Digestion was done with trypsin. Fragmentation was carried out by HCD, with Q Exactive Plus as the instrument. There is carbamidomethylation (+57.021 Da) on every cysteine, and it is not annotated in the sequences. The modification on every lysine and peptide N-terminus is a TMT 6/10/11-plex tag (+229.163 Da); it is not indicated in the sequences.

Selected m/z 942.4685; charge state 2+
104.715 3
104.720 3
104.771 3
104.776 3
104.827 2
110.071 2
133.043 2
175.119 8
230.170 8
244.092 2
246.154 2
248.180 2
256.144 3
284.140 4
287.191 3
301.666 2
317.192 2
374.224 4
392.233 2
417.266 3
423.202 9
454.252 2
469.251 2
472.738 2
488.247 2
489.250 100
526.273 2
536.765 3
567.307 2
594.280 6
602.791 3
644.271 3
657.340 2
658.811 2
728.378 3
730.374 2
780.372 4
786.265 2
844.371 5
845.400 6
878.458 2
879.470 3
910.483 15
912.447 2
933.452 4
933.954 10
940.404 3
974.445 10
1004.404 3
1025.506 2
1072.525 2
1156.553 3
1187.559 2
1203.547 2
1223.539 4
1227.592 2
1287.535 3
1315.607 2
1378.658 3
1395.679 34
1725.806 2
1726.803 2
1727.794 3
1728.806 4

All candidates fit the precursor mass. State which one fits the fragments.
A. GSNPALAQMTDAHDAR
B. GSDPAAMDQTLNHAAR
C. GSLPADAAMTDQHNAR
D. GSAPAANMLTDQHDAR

GSDPAAMDQTLNHAAR, candidate B. b and y ions that find a matching peak: 4 for A, 16 for B, 4 for C and 4 for D.

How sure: confident
Peaks accounted for: b3 489.250, y13 1395.679, y8 910.483, parent-NH3++ 933.954, b8 974.445, y1 175.119, intact tag 230.170, parent-H2O++ 933.452, b2 374.224, b6 728.378, y10 1156.553, b1 287.191, y13-NH3 1378.658, b5 657.340, Imm-H 110.071, internal-DQ 244.092, y11 1227.592, y2 246.154, y4 454.252, y9 1025.506, b10 1203.547, y3 317.192